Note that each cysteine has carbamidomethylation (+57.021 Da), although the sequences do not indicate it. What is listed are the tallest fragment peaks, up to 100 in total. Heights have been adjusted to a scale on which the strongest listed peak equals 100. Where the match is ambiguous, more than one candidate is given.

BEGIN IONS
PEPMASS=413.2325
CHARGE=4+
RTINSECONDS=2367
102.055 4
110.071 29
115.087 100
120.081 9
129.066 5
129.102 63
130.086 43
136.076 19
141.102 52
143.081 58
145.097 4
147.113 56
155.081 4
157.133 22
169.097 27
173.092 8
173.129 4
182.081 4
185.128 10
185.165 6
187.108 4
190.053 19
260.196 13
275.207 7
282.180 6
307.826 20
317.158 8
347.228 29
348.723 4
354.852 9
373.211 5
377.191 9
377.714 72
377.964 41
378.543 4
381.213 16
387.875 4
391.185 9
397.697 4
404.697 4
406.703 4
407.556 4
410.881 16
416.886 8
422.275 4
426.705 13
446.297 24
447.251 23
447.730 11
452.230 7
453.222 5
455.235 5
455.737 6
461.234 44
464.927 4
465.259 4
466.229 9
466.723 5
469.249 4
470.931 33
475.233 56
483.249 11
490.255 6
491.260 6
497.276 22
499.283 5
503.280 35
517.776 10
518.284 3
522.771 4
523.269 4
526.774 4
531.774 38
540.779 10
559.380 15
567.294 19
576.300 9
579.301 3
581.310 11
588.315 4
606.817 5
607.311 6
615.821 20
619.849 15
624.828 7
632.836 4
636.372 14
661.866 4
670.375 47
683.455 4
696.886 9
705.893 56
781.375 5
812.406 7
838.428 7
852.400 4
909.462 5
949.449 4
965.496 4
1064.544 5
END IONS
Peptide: AAPATGNRNTHLVSLK
Est. probability: 0.99
Mods: none
Precursor error: -0.0 ppm
Explained intensity: 49%
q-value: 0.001
Protein: 2-oxoglutarate dehydrogenase-like, mitochondrial (OGDHL, Q9ULD0)
Organism: Homo sapiens
Observed mass: 1648.901 Da
Peaks accounted for:
115.087 → a2
377.714 → y14^4+
129.102 → y1-H2O
143.081 → b2
147.113 → y1
705.893 → y13^2+
670.375 → y12^2+
130.086 → y1-NH3
377.964 → y14^4+ isotope
503.280 → y14^3+
470.931 → y13^3+
347.228 → y3
110.071 → Imm-H
446.297 → y4
447.251 → y12^3+
619.849 → y11^2+
559.380 → y5
260.196 → y2
696.886 → y13-H2O^2+
348.723 → y6^2+
661.866 → y12-NH3^2+

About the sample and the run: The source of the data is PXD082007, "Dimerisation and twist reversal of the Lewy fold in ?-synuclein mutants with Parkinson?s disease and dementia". The sample comes from Homo sapiens. Sample details: material: brain; extract: sarkosyl-insoluble fraction; method: label-free LC-MS/MS, Q Exactive Plus. The peptides result from digestion with trypsin. Fragmented by HCD.